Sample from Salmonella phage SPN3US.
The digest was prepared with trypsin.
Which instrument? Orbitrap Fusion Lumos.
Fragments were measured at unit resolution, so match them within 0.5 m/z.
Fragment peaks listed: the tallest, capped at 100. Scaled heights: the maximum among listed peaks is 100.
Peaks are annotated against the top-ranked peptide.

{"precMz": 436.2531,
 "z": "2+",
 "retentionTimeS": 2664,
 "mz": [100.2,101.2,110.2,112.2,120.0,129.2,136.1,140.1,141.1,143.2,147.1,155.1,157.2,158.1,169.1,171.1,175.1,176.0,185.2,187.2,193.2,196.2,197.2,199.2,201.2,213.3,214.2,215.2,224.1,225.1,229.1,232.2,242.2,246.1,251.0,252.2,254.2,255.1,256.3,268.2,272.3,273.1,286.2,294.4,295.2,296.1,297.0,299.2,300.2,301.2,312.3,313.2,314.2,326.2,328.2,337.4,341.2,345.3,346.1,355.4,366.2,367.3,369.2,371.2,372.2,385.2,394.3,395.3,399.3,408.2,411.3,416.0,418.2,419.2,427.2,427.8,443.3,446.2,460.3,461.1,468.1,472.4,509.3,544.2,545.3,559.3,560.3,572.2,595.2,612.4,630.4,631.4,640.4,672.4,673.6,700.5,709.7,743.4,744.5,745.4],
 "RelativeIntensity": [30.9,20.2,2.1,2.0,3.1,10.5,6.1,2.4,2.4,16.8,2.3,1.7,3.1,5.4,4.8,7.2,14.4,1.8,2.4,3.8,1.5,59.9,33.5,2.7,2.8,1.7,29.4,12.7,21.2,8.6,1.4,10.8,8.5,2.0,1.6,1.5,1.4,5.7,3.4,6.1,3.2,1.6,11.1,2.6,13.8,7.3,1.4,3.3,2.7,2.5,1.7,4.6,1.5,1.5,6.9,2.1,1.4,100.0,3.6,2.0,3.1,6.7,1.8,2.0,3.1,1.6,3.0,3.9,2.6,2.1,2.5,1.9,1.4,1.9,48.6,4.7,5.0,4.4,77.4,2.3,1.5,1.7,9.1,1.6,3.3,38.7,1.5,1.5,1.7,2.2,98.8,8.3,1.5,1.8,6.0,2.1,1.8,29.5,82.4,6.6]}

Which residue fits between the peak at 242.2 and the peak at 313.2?
The residue mass of alanine (A) is 71.0, which matches the gap of 71.0.

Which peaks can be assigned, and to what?
| m/z | ion |
|---|---|
| 175.1 | y1 +R |
| 232.2 | y2 +G |
| 345.3 | y3 +I |
| 460.3 | y4 +D |
| 559.3 | y5 +V |
| 630.4 | y6 +A |
| 743.4 | y7 +L |
| 242.2 | b2 +QL |
| 313.2 | b3 +A |
| 158.1 | y1-NH3 |
| 328.2 | y3-NH3 |
| 443.3 | y4-NH3 |
| 224.1 | b2-H2O |
| 295.2 | b3-H2O |
| 394.3 | b4-H2O |
| 509.3 | b5-H2O |
| 214.2 | a2 or y2-H2O |
| 427.2 | prec-H2O^2 |
| 461.1 | y4+i |
| 560.3 | y5+i |
| 631.4 | y6+i |

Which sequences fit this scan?
QLAVDIGR
Confidence: near certain

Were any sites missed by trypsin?
Zero.

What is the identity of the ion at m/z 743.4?
Identity of m/z 743.4: y7 - the last 7 residues (LAVDIGR), charge 1+.

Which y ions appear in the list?
y1, y2, y3, y4, y5, y6 and y7.

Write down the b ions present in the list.
b2 and b3.